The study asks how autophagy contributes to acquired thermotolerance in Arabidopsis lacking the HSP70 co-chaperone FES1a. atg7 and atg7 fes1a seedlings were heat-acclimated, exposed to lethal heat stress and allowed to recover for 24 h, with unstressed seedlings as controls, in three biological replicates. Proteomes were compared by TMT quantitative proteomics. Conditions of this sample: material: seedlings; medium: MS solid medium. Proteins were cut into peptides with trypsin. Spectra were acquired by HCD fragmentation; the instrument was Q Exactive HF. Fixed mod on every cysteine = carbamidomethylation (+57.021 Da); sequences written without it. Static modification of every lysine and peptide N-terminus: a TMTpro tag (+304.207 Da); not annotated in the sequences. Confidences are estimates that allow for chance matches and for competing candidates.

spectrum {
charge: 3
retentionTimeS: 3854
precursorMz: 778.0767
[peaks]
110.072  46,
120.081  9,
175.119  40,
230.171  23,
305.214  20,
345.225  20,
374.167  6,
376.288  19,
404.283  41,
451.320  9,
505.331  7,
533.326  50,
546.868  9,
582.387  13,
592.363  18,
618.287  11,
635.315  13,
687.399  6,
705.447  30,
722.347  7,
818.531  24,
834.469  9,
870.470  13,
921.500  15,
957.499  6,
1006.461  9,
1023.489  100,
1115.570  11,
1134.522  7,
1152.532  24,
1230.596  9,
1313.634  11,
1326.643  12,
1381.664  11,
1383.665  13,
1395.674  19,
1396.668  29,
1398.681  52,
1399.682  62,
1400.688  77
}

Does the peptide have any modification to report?
Yes - oxidation on M7.

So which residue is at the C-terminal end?
R, that is, arginine.

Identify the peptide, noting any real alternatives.
SSLLLHM[Oxidation]DGTSPIAEDIGR
Probability: 98%

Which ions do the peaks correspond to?
y1 at 175.119, y3 at 345.225, y8 at 870.470, y9 at 957.499, y11 at 1115.570, y12 at 1230.596, b3 at 592.363, b4 at 705.447, b5 at 818.531, y13-CH4SO at 1313.634, immonium H at 110.072, tag ion at 305.214
Likely co-fragmented peptide: VEPGFSPFSER (2+, m/z 778.41): b2 at 533.326, y5 at 635.315, b4 at 687.399, y6 at 722.347, b5 at 834.469, b6 at 921.500, y9 at 1023.489, y10 at 1152.532